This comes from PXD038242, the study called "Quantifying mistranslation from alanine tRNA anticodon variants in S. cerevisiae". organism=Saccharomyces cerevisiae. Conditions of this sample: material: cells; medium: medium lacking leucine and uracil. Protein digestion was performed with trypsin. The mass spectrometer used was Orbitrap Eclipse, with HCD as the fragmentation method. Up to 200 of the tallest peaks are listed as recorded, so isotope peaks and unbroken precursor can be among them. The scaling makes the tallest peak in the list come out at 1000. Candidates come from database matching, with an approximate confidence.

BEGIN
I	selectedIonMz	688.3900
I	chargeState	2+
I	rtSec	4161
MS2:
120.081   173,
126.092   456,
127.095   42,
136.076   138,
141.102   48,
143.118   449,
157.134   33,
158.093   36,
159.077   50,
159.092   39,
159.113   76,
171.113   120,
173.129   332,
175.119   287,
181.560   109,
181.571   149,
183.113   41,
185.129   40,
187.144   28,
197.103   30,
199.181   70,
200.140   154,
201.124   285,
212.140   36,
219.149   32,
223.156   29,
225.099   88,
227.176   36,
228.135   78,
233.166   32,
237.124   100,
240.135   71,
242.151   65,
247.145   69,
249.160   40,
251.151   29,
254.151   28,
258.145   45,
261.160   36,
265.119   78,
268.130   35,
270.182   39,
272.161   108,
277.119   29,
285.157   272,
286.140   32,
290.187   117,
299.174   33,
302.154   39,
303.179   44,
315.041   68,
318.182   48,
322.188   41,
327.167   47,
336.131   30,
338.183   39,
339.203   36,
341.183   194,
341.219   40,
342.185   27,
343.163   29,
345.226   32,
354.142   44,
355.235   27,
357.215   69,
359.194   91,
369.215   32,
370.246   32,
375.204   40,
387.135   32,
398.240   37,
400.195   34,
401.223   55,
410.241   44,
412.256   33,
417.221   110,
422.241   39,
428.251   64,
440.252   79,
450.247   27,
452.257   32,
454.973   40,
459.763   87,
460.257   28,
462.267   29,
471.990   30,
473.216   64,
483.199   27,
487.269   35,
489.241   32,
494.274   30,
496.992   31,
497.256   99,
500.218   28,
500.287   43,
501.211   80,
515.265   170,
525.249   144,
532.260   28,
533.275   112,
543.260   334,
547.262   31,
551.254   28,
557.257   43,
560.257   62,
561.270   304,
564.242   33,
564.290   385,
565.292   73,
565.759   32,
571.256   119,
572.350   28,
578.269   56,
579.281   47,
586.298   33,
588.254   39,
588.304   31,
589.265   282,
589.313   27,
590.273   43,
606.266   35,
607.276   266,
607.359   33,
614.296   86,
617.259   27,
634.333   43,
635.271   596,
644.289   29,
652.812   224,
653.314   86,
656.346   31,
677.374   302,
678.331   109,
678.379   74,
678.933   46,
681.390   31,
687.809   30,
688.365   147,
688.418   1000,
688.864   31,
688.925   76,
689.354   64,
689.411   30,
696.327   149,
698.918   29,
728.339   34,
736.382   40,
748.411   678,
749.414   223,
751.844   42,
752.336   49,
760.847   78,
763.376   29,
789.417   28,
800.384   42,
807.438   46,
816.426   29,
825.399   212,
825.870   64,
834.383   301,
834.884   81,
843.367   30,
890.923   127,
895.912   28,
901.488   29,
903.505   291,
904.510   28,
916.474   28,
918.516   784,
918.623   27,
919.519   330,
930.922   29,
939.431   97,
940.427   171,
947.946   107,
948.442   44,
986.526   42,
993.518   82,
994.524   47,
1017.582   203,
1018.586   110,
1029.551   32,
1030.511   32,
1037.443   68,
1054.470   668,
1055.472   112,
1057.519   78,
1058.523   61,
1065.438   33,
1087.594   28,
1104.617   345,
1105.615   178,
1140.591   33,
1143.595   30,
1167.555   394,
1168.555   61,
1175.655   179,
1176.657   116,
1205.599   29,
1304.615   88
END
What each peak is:
* 175.119 = y1
* 303.179 = y2
* 417.221 = y3
* 564.290 = y4
* 677.374 = y5
* 748.411 = y6
* 918.516 = y7
* 459.763 = y7^2
* 1017.582 = y8
* 1104.617 = y9
* 1175.655 = y10
* 201.124 = b2
* 272.161 = b3
* 359.194 = b4
* 158.093 = y1-NH3
* 400.195 = y3-NH3
* 547.262 = y4-NH3
* 901.488 = y7-NH3
* 1087.594 = y9-NH3
* 183.113 = b2-H2O
* 254.151 = b3-H2O
* 341.183 = b4-H2O
* 440.252 = b5-H2O
* 681.390 = b7-H2O
* 173.129 = a2
* 240.135 = int. ASV-H2O
* 258.145 = int. ASV
* 339.203 = int. SVK[Acetyl]-H2O
* 341.219 = int. VK[Acetyl]A
* 355.235 = int. K[Acetyl]AI
* 357.215 = int. SVK[Acetyl]
* 375.204 = int. IFN
* 428.251 = int. ASVK[Acetyl]
* 120.081 = imm(F)
* 126.092 = imm(K(ac)-NH3)
* 143.118 = imm(K(ac))
* 127.095 = imm(K(ac)-NH3)+i
* 342.185 = b4-H2O+i
* 565.292 = y4+i
* 678.379 = y5+i
* 749.414 = y6+i
* 919.519 = y7+i
* 1018.586 = y8+i
* 1105.615 = y9+i
* 1176.657 = y10+i
What it could be:
#1 SLASVK[Acetyl]AIFNQR	99%
Modifications: acetylation on K6; Precursor mass error: +2.5 ppm; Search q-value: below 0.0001; Protein match: Vacuolar protein sorting-associated protein 5 (VPS5, Q92331); Position in protein: 558-569; Species: Saccharomyces cerevisiae; Order not fixed by the main ion series: S1-L2